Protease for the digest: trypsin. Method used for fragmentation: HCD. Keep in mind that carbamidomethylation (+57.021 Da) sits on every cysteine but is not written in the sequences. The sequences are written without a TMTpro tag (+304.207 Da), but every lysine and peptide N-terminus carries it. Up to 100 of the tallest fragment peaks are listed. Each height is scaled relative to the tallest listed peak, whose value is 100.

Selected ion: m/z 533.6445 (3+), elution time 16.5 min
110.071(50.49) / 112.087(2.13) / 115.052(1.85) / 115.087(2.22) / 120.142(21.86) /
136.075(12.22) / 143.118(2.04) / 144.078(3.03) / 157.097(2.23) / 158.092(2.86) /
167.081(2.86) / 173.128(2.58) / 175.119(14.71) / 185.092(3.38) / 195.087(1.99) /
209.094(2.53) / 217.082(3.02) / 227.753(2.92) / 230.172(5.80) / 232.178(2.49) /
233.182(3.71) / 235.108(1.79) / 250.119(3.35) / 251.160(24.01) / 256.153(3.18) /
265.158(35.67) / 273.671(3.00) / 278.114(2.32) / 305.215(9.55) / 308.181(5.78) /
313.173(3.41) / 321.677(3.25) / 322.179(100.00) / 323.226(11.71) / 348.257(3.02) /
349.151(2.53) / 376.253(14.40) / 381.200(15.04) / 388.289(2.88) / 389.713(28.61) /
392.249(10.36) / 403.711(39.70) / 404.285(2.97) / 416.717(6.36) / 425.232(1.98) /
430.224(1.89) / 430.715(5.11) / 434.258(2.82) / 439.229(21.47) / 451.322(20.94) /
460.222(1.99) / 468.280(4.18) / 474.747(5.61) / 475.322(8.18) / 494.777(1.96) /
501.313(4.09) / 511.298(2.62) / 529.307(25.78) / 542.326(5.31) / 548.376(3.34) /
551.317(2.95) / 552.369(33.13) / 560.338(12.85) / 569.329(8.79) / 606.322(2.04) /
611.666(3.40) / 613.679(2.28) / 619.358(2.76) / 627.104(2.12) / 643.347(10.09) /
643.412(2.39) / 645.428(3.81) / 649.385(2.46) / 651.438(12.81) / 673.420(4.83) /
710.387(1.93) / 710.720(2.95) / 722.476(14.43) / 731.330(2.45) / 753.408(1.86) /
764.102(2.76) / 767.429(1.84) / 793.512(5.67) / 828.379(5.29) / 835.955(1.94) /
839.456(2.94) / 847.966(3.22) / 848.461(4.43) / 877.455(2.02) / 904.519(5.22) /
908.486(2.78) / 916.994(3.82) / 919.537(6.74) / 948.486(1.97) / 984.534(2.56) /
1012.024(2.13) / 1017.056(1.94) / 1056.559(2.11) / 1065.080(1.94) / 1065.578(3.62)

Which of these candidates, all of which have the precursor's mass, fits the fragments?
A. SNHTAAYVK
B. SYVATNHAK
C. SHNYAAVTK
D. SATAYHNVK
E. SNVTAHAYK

(C)

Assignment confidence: 99%
Interpreted peaks: {"451.322": "y_1", "552.369": "y_2", "651.438": "y_3", "722.476": "y_4", "793.512": "y_5", "392.249": "b_1", "529.307": "b_2", "265.158": "b_2++", "643.347": "b_3", "322.179": "b_3++", "403.711": "b_4++", "877.455": "b_5", "439.229": "b_5++", "948.486": "b_6", "474.747": "b_6++", "511.298": "b_2-H2O", "256.153": "b_2-H2O++", "313.173": "b_3-H2O++", "430.224": "b_5-H2O++", "430.715": "b_5-NH3++", "501.313": "a_2", "235.108": "YA internal", "250.119": "NY-CO internal", "278.114": "NY internal", "349.151": "NYA internal", "110.071": "imm H", "136.075": "imm Y", "305.215": "tag ion"}